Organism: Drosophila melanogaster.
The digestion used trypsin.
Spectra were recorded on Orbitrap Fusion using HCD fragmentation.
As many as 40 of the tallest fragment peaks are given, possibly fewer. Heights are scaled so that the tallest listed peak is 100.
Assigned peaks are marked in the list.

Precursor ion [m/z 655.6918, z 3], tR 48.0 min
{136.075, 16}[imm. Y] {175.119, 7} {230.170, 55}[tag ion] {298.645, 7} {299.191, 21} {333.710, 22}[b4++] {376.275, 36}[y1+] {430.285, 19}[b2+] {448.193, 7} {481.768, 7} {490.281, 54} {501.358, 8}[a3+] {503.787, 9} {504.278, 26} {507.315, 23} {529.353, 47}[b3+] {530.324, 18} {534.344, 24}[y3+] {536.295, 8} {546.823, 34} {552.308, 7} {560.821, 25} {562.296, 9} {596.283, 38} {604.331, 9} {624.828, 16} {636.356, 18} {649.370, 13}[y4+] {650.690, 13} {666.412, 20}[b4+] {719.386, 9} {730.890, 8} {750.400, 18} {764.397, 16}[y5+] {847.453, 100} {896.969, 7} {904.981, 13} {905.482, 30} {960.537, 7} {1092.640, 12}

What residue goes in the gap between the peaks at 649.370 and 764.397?
The gap comes to 115.027. The residue that fits is aspartate (D), residue mass 115.027.

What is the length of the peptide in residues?
Number of residues: 14.

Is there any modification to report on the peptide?
Yes, namely a TMT 6/10/11-plex tag on the N-terminus and a TMT 6/10/11-plex tag on K14.

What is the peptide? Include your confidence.
(tmt)-VTVHYTGTLDDGTK(tmt)
Conf.: 0.99

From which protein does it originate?
Peptidyl-prolyl cis-trans isomerase Fkbp12 (Fkbp12, P48375), residues 23 to 36.